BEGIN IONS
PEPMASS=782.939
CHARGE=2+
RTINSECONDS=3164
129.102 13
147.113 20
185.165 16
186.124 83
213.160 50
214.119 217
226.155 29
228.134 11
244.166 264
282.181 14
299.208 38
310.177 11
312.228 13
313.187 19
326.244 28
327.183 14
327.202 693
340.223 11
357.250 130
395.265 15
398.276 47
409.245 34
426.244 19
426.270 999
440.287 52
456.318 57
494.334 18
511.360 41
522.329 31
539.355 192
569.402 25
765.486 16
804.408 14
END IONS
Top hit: no peptide assigned

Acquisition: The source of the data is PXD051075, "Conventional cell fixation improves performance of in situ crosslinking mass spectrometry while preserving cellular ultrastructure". The study covers Escherichia coli and Homo sapiens. Sample details: strain: A549; material: cells; treatment: no fixation; dose: 1 mM labeling reagent; time: 30 min labeling; medium: Ham's F-12K with 10% FBS. The digestion used trypsin. Mass spectrometer Orbitrap Eclipse, fragmentation HCD.